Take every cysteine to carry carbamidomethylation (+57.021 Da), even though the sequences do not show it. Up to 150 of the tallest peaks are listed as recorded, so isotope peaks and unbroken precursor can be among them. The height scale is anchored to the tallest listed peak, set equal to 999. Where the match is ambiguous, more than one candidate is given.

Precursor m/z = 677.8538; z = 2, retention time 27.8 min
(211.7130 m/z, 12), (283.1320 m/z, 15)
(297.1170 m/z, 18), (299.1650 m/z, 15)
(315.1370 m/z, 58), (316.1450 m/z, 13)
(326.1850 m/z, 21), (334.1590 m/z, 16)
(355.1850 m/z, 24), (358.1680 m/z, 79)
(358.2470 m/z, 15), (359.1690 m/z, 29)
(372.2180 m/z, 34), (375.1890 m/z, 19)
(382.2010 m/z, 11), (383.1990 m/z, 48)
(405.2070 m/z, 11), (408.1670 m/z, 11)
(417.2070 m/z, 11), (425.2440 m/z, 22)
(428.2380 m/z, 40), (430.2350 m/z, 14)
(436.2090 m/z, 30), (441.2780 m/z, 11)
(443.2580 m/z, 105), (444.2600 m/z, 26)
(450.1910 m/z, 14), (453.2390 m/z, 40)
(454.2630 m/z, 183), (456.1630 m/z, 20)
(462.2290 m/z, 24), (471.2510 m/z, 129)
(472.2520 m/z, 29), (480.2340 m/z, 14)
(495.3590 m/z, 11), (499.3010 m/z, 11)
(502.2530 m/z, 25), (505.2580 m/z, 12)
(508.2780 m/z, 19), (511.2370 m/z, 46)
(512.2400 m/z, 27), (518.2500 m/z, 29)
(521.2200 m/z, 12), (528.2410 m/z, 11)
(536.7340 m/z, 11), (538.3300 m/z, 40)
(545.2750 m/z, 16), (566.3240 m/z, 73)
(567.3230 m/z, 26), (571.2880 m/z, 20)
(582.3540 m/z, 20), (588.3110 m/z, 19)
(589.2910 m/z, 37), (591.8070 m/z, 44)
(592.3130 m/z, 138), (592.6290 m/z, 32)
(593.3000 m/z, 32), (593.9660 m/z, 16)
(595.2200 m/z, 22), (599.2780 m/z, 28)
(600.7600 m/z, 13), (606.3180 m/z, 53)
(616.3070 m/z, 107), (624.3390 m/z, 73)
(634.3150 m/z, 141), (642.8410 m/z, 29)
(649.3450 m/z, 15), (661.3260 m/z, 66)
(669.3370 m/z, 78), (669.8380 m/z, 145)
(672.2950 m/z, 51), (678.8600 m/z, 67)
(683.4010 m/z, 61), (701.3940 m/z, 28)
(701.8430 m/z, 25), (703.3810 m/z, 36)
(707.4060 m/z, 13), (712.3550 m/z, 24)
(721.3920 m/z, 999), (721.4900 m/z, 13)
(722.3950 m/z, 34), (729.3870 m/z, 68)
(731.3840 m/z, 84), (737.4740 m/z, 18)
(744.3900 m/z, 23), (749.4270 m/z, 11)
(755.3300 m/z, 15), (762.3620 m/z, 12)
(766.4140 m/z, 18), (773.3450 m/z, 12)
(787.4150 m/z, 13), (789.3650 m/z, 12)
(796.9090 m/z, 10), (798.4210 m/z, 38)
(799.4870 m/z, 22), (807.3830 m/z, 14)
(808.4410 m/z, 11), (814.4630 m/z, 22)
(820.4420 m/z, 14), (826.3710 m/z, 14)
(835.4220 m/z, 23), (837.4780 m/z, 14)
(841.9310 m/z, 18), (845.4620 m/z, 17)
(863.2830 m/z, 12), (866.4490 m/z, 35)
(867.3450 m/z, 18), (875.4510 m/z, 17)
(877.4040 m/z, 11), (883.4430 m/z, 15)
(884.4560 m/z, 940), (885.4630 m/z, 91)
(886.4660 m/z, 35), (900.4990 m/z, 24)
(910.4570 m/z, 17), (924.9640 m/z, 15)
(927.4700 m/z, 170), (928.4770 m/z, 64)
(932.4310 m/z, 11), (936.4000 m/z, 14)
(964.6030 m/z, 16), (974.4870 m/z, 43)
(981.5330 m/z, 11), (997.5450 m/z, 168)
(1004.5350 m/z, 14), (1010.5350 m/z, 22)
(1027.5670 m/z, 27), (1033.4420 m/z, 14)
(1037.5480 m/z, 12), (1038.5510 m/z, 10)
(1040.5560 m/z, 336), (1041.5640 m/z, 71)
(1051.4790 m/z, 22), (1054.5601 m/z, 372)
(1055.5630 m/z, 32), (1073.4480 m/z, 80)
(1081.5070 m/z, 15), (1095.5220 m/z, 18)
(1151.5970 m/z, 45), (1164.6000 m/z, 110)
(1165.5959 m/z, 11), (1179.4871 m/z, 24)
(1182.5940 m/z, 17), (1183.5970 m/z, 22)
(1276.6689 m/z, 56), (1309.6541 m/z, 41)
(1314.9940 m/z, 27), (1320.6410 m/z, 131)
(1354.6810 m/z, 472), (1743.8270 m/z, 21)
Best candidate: ATQGIYPLQNIH
Posterior probability: 99%
Lower-ranked matches: none
Elemental formula: C61H95N17O18
Precursor error: -8.2 ppm
Share of listed intensity explained: 47%
Cleavages seen: 7 of 11
From protein: Small ribosomal subunit protein eS1 (RPS1, A0A9W4UCS7)
Protein positions: 199-210
Precursor neutral mass: 1353.693 Da
Specificity: one end was not made by the enzyme
Residues whose order the peaks leave open: A1-T2, L8-Q9, N10-H12
Matched peaks: b_3-H2O at 283.1320, b_4 at 358.1680, b_4 13C at 359.1690, y_3 at 383.1990, a_5 at 443.2580, a_5 13C at 444.2600, b_5-H2O at 453.2390, internal-QGIY at 462.2290, b_5 at 471.2510, b_5 13C at 472.2520, internal-PLQNI at 566.3240, internal-PLQNI 13C at 567.3230, y_10++ at 591.8070, a_6 at 606.3180, b_6-H2O at 616.3070, y_5 at 624.3390, b_6 at 634.3150, precursor-NH3++ at 669.3370, y_6 at 721.3920, y_6 13C at 722.3950, y_7 at 884.4560, y_7 13C at 885.4630, y_7 13C2 at 886.4660, y_8 at 997.5450, y_9-NH3 at 1037.5480, y_9-NH3 13C at 1038.5510, y_9 at 1054.5601, y_9 13C at 1055.5630, b_11-NH3 at 1182.5940, b_11-NH3 13C at 1183.5970

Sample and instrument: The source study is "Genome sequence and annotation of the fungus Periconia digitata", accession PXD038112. In terms of species, the sample is from Periconia digitata. Proteolysis: trypsin. The instrument in this experiment was timsTOF Pro.